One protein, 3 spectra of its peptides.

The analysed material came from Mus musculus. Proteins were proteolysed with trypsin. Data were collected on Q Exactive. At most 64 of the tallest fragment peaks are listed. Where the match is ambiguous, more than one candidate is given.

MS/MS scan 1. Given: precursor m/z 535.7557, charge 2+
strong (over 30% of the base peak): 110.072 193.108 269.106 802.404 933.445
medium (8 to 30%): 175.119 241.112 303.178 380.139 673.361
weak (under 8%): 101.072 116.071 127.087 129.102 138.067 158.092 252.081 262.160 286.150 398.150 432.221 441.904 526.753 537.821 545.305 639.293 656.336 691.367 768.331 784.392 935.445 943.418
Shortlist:
* HMEQIEQR - 99%
Assignments:
mz,ion
175.119,y1
303.178,y2
432.221,y3
545.305,y4
673.361,y5
802.404,y6
933.445,y7
269.106,b2
398.150,b3
639.293,b5
768.331,b6
158.092,y1-NH3
286.150,y2-NH3
656.336,y5-NH3
784.392,y6-H2O
380.139,b3-H2O
241.112,a2
526.753,precursor-H2O^2+
101.072,imm(Q)
110.072,imm(H)

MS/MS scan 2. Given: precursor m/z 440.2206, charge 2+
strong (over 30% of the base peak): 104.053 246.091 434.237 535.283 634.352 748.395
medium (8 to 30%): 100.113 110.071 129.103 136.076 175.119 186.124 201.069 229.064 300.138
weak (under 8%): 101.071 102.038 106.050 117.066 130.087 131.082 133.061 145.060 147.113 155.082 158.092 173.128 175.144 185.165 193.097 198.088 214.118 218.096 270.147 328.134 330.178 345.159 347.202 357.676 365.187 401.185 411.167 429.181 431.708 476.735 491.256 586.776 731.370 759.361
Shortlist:
* MNVTSTAR - 99%
Assignments:
mz,ion
175.119,y1
347.202,y3
434.237,y4
535.283,y5
634.352,y6
748.395,y7
246.091,b2
345.159,b3
158.092,y1-NH3
330.178,y3-NH3
731.370,y7-NH3
229.064,b2-NH3
328.134,b3-NH3
429.181,b4-NH3
218.096,a2
431.708,precursor-NH3^2+
186.124,internal NV-CO
214.118,internal NV
104.053,imm(M)

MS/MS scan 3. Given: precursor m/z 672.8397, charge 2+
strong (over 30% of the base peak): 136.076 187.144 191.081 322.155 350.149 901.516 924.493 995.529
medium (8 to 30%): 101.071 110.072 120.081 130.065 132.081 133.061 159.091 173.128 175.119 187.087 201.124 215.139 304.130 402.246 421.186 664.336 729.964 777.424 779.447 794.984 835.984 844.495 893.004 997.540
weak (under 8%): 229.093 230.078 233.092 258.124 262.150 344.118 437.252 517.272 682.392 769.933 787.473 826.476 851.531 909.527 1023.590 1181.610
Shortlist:
* YWAFLFDNLR - 99%
Assignments:
mz,ion
175.119,y1
402.246,y3
517.272,y4
664.336,y5
777.424,y6
924.493,y7
995.529,y8
1181.610,y9
350.149,b2
421.186,b3
322.155,a2
230.078,internal DN
258.124,internal WA
120.081,imm(F)
136.076,imm(Y)
159.091,imm(W)

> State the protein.
S phase cyclin A-associated protein in the ER (Scaper, F8VQ70).

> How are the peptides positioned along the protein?
YWAFLFDNLR (101-110), MNVTSTAR (190-197), HMEQIEQR (756-763).

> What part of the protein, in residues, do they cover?
The sequence coverage is 26 of 1398 residues, equal to 2%.